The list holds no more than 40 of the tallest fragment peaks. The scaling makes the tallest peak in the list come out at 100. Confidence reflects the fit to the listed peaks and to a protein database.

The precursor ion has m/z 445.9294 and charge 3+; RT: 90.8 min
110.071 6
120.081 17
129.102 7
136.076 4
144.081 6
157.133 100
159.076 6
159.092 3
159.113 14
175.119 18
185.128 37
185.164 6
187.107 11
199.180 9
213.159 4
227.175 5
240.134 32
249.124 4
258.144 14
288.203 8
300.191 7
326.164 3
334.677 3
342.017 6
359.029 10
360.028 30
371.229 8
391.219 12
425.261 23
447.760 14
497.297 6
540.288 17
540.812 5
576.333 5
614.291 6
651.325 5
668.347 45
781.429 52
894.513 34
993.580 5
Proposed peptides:
1) ALASVLLQDHIR: 99%
Modifications: none
Monoisotopic mass: 1334.7670 Da
Mass error: -0.5 ppm
Share of listed intensity explained: 85%
Source protein: Atlastin-3 (Atl3, Q91YH5)
Species: Mus musculus
Marked peaks:
- 175.119: y1
- 288.203: y2
- 425.261: y3
- 540.288: y4
- 668.347: y5
- 334.677: y5++
- 781.429: y6
- 391.219: y6++
- 894.513: y7
- 447.760: y7++
- 993.580: y8
- 497.297: y8++
- 540.812: y9++
- 576.333: y10++
- 185.128: b2
- 651.325: y5-NH3
- 326.164: y5-NH3++
- 157.133: a2
- 159.076: internal-AS
- 159.113: internal-SV-CO
- 185.164: internal-VL-CO
- 187.107: internal-SV
- 199.180: internal-LL-CO
- 213.159: internal-VL
- 227.175: internal-LL
- 240.134: internal-ASV-H2O
- 258.144: internal-ASV
- 300.191: internal-SVL
- 371.229: internal-LASV
- 110.071: immonium H

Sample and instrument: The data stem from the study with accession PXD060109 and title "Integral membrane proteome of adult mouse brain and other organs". The sample was prepared from Mus musculus. The sample: genotype: wild type; material: kidney; extract: integral membrane fraction (carbonate-extracted); time: adult. Digestion was done with trypsin.